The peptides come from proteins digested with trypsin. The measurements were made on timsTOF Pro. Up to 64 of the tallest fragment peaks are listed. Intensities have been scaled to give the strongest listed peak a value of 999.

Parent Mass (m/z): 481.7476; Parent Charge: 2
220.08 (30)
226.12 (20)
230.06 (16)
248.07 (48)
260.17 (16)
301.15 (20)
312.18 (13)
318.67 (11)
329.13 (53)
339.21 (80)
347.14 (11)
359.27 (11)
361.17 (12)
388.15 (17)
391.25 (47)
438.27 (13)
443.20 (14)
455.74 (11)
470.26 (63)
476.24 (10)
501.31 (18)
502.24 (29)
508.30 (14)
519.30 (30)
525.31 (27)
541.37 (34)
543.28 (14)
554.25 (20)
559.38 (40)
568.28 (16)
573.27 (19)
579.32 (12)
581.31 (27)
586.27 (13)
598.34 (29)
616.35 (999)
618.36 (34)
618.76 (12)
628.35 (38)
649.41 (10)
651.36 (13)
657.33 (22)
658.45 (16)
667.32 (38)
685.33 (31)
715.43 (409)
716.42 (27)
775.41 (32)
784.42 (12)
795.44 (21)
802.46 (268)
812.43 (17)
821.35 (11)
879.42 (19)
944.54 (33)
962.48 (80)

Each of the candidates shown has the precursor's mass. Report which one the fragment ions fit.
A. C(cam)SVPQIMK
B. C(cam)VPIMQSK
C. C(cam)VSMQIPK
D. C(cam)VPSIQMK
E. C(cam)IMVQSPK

A = C(cam)SVPQIMK.

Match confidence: 99%
Labelled peaks:
519.30	y(4)
616.35	y(5)
715.43	y(6)
802.46	y(7)
248.07	b(2)
347.14	b(3)
685.33	b(6)
784.42	y(7)-18
230.06	b(2)-18
329.13	b(3)-18
554.25	b(5)-18
667.32	b(6)-18
220.08	a(2)
226.12	internal PQ
339.21	internal PQI
438.27	internal VPQI